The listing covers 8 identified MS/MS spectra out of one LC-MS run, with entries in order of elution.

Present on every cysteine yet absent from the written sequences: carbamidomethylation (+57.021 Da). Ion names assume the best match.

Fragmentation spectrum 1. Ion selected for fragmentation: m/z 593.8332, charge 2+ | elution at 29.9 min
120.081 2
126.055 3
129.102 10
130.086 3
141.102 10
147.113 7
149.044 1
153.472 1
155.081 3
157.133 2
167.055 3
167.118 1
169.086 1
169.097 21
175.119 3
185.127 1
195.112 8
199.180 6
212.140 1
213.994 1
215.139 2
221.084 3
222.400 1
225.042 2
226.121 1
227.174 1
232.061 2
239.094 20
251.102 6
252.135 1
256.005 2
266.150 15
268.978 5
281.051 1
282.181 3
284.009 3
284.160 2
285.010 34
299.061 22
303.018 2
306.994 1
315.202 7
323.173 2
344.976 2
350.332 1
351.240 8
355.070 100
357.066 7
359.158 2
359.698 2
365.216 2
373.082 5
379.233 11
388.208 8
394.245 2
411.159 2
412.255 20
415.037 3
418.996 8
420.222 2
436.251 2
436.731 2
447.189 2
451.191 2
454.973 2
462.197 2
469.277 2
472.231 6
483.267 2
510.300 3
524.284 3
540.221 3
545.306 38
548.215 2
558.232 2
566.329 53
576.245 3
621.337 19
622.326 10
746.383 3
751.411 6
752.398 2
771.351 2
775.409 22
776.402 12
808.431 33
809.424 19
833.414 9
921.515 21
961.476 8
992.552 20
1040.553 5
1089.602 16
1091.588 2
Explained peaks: y1-H2O+ at 129.102, y1-NH3+ at 130.086, int(PA-CO) at 141.102, y1+ at 147.113, int(PG) at 155.081, int(AI-CO) at 157.133, a2+ at 167.118, int(PA) at 169.097, int(AI) at 185.127, b2+ at 195.112, int(PGP) at 252.135, b3+ at 266.150, int(PAI) at 282.181, y3+ at 315.202, int(GPPA) at 323.173, a4+ at 351.240, b4+ at 379.233, y4-H2O+ at 394.245, y4+ at 412.255, int(PGPPA) at 420.222, b5+ at 436.251, y5+ at 469.277, int(PAIGGQ) at 524.284, y12++ at 545.306, y6+ at 566.329, b7+ at 621.337, y8+ at 751.411, b9+ at 775.409, y9+ at 808.431, y10+ at 921.515, y11+ at 992.552, b12+ at 1040.553, y12+ at 1089.602
Best match: PPAIGGQPGPPAK
Certainty: almost certain
Chemical formula: C54H87N15O15
Precursor mass error: +1.0 ppm
Protein match: Protein Daple (CCDC88C, Q9P219)
Protein positions: 1706-1718
Residues the ladder does not order: G6-Q7, P11-A12

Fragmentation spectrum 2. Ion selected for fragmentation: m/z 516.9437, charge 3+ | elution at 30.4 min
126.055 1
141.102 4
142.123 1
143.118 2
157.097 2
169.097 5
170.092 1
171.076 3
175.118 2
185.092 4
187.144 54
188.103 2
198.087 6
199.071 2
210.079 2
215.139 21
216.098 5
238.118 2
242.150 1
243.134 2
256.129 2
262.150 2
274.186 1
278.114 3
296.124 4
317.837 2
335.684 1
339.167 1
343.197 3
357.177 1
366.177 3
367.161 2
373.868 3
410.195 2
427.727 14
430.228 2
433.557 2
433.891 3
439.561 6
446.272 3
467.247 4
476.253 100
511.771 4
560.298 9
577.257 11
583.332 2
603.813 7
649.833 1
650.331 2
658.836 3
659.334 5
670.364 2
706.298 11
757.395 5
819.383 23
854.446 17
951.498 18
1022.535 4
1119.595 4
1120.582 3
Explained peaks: int(PA-CO) at 141.102, int(SP-CO) at 157.097, int(PA) at 169.097, y1+ at 175.118, int(SP) at 185.092, a2+ at 187.144, int(QS-CO) at 188.103, int(QS-H2O) at 198.087, b2+ at 215.139, int(QS) at 216.098, int(SPA-H2O) at 238.118, int(LQ) at 242.150, int(SPA) at 256.129, y6++ at 335.684, b3+ at 343.197, y8++ at 427.727, b4+ at 430.228, y4+ at 446.272, y9-H2O++ at 467.247, y9++ at 476.253, y10++ at 511.771, y11++ at 560.298, y5+ at 583.332, y12++ at 603.813, y13-H2O++ at 658.836, y13-NH3++ at 659.334, y6+ at 670.364, y7+ at 757.395, y8+ at 854.446, y9+ at 951.498, y10+ at 1022.535, y11+ at 1119.595
Best match: TLQSPAPPSSHSLAR
Certainty: almost certain
Chemical formula: C66H109N21O22
Precursor mass error: +2.4 ppm
Protein match: Protein Daple (CCDC88C, Q9P219)
Protein positions: 1844-1858
Residues the ladder does not order: T1-L2, S12-A14

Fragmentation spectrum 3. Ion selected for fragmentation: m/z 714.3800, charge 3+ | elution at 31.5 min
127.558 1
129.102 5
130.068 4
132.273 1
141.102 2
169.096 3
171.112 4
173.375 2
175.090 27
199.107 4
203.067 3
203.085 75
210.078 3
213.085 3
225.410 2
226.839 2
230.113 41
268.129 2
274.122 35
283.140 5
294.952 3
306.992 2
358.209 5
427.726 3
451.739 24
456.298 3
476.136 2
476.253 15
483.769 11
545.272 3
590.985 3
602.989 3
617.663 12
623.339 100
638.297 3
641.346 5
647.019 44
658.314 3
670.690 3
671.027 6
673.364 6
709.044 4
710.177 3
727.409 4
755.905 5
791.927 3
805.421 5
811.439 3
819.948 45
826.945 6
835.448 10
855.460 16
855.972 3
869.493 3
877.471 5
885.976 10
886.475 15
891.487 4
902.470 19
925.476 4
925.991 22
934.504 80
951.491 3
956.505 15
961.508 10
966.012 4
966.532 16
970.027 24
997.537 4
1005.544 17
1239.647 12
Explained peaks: int(AP-CO) at 141.102, int(AP) at 169.096, int(PT-CO) at 171.112, a2+ at 175.090, int(PT) at 199.107, b2+ at 203.085, y2-NH3+ at 213.085, y2+ at 230.113, b3+ at 274.122, int(PGQ) at 283.140, y3+ at 358.209, y8++ at 451.739, int(PGQYV) at 545.272, y17+++ at 623.339, y18+++ at 647.019, int(PGQYVK) at 673.364, y13++ at 727.409, y14++ at 791.927, y7+ at 805.421, y15-NH3++ at 826.945, y15++ at 835.448, y16-NH3++ at 877.471, y16++ at 885.976, y16++ 13C at 886.475, y8+ at 902.470, y17-NH3++ at 925.991, y17++ at 934.504, b18++ at 956.505, y18-NH3++ at 961.508, y18++ at 970.027, y19++ at 1005.544, b12+ at 1239.647
Best match: MAAPTSEGRPLKPGQYVKPN
Certainty: almost certain
Chemical formula: C94H153N27O28S
Precursor mass error: +3.9 ppm
Protein match: Protein Daple (CCDC88C, Q9P219)
Protein positions: 1735-1754
Residues the ladder does not order: G8-K12, G14-V17, P19-N20

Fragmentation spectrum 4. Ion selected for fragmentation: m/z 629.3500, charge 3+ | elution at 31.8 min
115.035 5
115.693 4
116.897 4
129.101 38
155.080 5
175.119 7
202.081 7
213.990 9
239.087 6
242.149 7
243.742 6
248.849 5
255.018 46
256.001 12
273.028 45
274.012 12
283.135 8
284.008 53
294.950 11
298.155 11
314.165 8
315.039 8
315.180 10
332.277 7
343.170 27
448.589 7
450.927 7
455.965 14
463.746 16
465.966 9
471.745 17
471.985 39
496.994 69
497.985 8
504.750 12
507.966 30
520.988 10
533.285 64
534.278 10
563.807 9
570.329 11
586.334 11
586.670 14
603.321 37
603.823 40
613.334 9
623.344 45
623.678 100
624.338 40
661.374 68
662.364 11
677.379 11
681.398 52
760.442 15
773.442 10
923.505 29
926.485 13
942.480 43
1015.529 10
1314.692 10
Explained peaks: y1+ at 175.119, b3+ at 343.170, y4+ at 533.285, y15+++ at 586.334, y15+++ 13C at 586.670, y10++ at 603.321, y10++ 13C at 603.823, b11++ at 613.334, parent-H2O+++ at 623.344, parent-NH3+++ at 623.678, y5+ at 661.374, b12++ at 677.379, b6+ at 681.398, y6+ at 760.442, y7+ at 923.505
Best match: EGRPLKPGQYVKPNFR
Certainty: highly likely
Chemical formula: C86H136N26O22
Precursor mass error: -2.2 ppm
Protein match: Protein Daple (CCDC88C, Q9P219)
Protein positions: 1741-1756
Residues the ladder does not order: G2-R3, P4-K6, P7-Q9, P13-F15

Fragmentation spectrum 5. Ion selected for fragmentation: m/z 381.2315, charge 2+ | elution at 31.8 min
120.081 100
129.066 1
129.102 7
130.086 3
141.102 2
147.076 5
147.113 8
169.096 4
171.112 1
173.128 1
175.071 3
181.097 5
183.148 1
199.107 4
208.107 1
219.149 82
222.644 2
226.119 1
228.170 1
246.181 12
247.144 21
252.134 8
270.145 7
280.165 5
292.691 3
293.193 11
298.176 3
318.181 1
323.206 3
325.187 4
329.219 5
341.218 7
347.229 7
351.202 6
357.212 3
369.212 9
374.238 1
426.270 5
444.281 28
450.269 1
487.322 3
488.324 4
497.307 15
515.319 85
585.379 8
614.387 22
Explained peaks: F immonium at 120.081, y1-H2O+ at 129.102, y1-NH3+ at 130.086, int(AP-CO) at 141.102, y1+ at 147.113, int(AP) at 169.096, int(VA) at 171.112, int(PT-H2O) at 181.097, int(PT) at 199.107, a2+ at 219.149, y4++ at 222.644, y2-H2O+ at 228.170, y2+ at 246.181, b2+ at 247.144, int(APT-H2O) at 252.134, int(APT) at 270.145, int(PTV-H2O) at 280.165, int(PTV) at 298.176, b3+ at 318.181, y3-H2O+ at 329.219, y3+ at 347.229, int(VAPT) at 369.212, y4-H2O+ at 426.270, y4+ at 444.281, y5-H2O+ at 497.307, y5+ at 515.319, y6+ at 614.387
Best match: FVAPTVK
Certainty: almost certain
Chemical formula: C37H60N8O9
Precursor mass error: +0.2 ppm
Protein match: Protein Daple (CCDC88C, Q9P219)
Protein positions: 1728-1734
Residues the ladder does not order: none

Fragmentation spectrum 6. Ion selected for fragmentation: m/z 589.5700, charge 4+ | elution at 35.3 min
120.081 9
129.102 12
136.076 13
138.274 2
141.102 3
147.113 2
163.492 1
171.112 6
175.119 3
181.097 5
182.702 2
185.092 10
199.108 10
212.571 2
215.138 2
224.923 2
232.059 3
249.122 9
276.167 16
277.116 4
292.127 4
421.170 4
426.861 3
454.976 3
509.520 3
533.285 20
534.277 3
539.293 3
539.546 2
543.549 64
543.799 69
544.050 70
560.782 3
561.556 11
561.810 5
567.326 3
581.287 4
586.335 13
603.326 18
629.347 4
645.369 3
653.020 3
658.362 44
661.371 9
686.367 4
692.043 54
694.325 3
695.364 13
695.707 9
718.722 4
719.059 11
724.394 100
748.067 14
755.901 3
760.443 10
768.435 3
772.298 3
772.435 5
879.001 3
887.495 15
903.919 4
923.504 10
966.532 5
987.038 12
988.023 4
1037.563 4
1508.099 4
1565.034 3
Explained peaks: F immonium at 120.081, Y immonium at 136.076, int(PT-CO) at 171.112, y1+ at 175.119, int(PT-H2O) at 181.097, b2+ at 185.092, int(PT) at 199.108, int(QY) at 292.127, y4+ at 533.285, y19++++ at 543.549, y19++++ 13C at 543.799, y19++++ 13C2 at 544.050, y14+++ at 567.326, y15+++ at 586.335, y10++ at 603.326, y16+++ at 629.347, y17+++ at 658.362, y5+ at 661.371, y18+++ at 692.043, y19+++ at 724.394, y20+++ at 748.067, y6+ at 760.443, y13++ at 772.435, y15++ at 879.001, y7+ at 923.504, y17++ at 987.038, y18++ at 1037.563
Best match: [+42.0106]-AAPTSEGRPLKPGQYVKPNFR
Certainty: almost certain
Chemical formula: C106H167N31O30
Precursor mass error: +0.6 ppm
Protein match: Protein Daple (CCDC88C, Q9P219)
Protein positions: 1736-1756
Residues the ladder does not order: P9-K11, P12-Q14, P18-F20

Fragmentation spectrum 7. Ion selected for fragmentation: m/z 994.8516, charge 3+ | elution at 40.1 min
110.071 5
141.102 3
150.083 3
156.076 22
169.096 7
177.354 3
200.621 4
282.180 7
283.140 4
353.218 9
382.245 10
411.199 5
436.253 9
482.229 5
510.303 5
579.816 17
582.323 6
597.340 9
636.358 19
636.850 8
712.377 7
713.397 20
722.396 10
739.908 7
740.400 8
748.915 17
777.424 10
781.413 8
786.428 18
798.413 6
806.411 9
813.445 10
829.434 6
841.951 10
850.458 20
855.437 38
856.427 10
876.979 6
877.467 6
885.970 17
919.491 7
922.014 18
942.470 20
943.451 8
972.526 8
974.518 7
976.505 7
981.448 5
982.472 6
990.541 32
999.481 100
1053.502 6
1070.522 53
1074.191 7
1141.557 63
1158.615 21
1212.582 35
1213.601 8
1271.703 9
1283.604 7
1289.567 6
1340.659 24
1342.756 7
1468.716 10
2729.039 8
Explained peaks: H immonium at 110.071, int(AP-CO) at 141.102, y1+ at 156.076, int(AP) at 169.096, b3+ at 282.180, int(APAI) at 353.218, y3+ at 382.245, y4+ at 510.303, b12++ at 579.816, y5+ at 597.340, b13++ at 636.358, b15-H2O++ at 713.397, b15++ at 722.396, b16-H2O++ at 748.915, b17-H2O++ at 777.424, b17++ at 786.428, y7+ at 798.413, b18-NH3++ at 813.445, b19-NH3++ at 841.951, b19++ at 850.458, y8+ at 855.437, y20++ at 856.427, b20-H2O++ at 876.979, b20-NH3++ at 877.467, b20++ at 885.970, b9+ at 919.491, y9+ at 942.470, b10-H2O+ at 972.526, y10-NH3+ at 982.472, b10+ at 990.541, y10+ at 999.481, y11-NH3+ at 1053.502, y11+ at 1070.522, y12+ at 1141.557, b12+ at 1158.615, y13+ at 1212.582, b13+ at 1271.703, y15+ at 1340.659, b14+ at 1342.756, y17+ at 1468.716
Best match: LAPLHQSATAPAIATAGAGAAAAGSGSNSQLLH
Certainty: almost certain
Chemical formula: C127H208N40O43
Precursor mass error: +0.4 ppm
Protein match: Protein Daple (CCDC88C, Q9P219)
Protein positions: 1896-1928
Residues the ladder does not order: L1-P3, L4-T9, P11-A12, S27-N28

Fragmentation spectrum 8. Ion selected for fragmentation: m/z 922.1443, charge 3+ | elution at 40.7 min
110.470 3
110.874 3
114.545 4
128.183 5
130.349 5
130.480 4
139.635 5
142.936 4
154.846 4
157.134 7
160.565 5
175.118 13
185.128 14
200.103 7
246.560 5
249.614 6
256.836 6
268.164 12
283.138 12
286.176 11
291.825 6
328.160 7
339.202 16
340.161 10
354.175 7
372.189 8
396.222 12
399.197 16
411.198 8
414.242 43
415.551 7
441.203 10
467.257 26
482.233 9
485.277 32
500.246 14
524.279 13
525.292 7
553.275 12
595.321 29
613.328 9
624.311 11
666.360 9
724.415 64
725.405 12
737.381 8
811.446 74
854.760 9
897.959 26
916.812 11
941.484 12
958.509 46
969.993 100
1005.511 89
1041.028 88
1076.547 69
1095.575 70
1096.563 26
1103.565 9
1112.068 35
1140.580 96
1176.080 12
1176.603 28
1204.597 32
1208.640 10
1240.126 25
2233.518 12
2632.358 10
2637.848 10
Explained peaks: a2+ at 157.134, y1+ at 175.118, b2+ at 185.128, int(AGA) at 200.103, b3-H2O+ at 268.164, b3+ at 286.176, b4-H2O+ at 339.202, b5-H2O+ at 396.222, b5+ at 414.242, b6-H2O+ at 467.257, b6+ at 485.277, b7-H2O+ at 524.279, b8-H2O+ at 595.321, b8+ at 613.328, b9-H2O+ at 666.360, y8+ at 724.415, y14++ at 725.405, b10-H2O+ at 737.381, y9+ at 811.446, y18++ at 897.959, y19++ at 941.484, y10+ at 958.509, y20++ at 969.993, y21++ at 1005.511, y22++ at 1041.028, y23++ at 1076.547, y11+ at 1095.575, y24-NH3++ at 1103.565, y24++ at 1112.068, b26++ at 1140.580, b27++ at 1176.080, y27++ at 1204.597, y12+ at 1208.640, y28++ at 1240.126
Best match: IATAGAGAAAAGSGSNSQLLHFSPAAAPAAR
Certainty: almost certain
Chemical formula: C118H190N38O39
Precursor mass error: +2.1 ppm
Protein match: Protein Daple (CCDC88C, Q9P219)
Protein positions: 1908-1938
Residues the ladder does not order: I1-A2, G14-S17, Q18-L19, P24-A26, P28-A30

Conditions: The sample is from Homo sapiens. Ions fragmented via HCD.